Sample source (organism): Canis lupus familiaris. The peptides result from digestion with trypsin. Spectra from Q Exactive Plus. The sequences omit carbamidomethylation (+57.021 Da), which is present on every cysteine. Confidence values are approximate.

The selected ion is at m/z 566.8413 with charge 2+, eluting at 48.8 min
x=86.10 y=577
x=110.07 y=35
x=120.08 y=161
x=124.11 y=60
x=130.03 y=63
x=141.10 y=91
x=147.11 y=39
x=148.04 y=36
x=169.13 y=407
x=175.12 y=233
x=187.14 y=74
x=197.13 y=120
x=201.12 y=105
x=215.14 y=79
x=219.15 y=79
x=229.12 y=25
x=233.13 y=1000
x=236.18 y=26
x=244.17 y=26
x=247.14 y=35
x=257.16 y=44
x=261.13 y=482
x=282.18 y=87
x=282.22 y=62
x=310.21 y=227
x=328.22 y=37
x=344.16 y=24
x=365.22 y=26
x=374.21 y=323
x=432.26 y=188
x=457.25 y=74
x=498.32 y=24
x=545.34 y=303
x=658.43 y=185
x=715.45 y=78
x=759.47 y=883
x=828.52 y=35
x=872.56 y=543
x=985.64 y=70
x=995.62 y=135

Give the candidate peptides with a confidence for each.
M(+15.99)LITILGTVR
Reliability: very strong

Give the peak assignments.
86.10 L/I immonium
175.12 y1
187.14 internal IT-CO
197.13 b2-CH4SO
201.12 internal TV
215.14 internal IT
233.13 a2
257.16 y2-NH3
261.13 b2
310.21 b3-CH4SO
328.22 internal LIT
374.21 b3
432.26 y4
457.25 b4-H2O
545.34 y5
658.43 y6
759.47 y7
872.56 y8
985.64 y9